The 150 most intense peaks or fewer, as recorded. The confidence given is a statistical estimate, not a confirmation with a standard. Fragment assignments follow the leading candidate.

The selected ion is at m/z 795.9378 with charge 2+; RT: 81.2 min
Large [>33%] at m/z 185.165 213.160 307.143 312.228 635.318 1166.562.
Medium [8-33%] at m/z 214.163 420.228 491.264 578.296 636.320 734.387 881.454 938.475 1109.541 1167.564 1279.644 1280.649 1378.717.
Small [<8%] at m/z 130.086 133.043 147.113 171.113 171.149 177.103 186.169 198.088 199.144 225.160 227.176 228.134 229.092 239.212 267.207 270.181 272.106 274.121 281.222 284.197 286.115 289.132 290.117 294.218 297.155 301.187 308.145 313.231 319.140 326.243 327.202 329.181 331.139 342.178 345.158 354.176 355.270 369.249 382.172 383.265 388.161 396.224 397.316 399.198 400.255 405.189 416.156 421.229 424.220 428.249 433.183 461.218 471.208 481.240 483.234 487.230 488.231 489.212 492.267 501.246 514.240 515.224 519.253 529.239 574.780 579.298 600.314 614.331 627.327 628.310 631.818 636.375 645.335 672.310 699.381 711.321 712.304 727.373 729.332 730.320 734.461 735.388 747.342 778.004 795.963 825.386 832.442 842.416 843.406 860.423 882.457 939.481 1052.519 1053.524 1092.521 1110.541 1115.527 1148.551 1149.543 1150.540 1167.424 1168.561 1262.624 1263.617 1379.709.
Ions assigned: 130.086 y1-17, 133.043 immonium C(cam), 147.113 y1, 171.113 internal LG, 171.149 internal VV-28, 185.165 a2, 186.169 a2 13C, 199.144 internal VV, 213.160 b2, 214.163 b2 13C, 228.134 internal LGG, 229.092 internal GGN, 270.181 internal VLG, 274.121 internal IC(cam), 286.115 internal GGNG, 289.132 y2-18, 290.117 y2-17, 294.218 b3-18, 307.143 y2, 308.145 y2 13C, 312.228 b3, 313.231 b3 13C, 319.140 internal NGF, 327.202 internal VLGG, 329.181 internal GSAI, 342.178 internal LGGN, 345.158 internal AIC(cam), 369.249 internal VVLG, 420.228 y3, 421.229 y3 13C, 491.264 y4, 492.267 y4 13C, 574.780 y12-18^2, 578.296 y5, 579.298 y5 13C, 631.818 y13-17^2, 635.318 y6, 636.320 y6 13C, 636.375 b7-17, 734.387 y7, 735.388 y7 13C, 881.454 y8, 882.457 y8 13C, 938.475 y9, 939.481 y9 13C, 1052.519 y10, 1053.524 y10 13C, 1092.521 y11-17, 1109.541 y11, 1110.541 y11 13C, 1148.551 y12-18, 1149.543 y12-17, 1150.540 y12-17 13C, 1166.562 y12, 1167.564 y12 13C, 1168.561 y12 13C2, 1262.624 y13-17, 1263.617 y13-17 13C, 1279.644 y13, 1280.649 y13 13C, 1378.717 y14, 1379.709 y14 13C
Matches: {"IVVLGGNGFVGSAIC(cam)K": "99%"}
Chemical formula: C71H119N19O20S | Calculated monoisotopic mass: 1589.8599 Da | Mass error: +0.7 ppm | Bond coverage: 14 of 15 | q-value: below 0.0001 | Order not shown by the fragments: I1-V2

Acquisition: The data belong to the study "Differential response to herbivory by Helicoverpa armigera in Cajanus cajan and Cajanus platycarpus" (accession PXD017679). organism=Cajanus cajan. The sample: material: leaf. Protein digestion was performed with trypsin. The measurements were made on Q Exactive HF.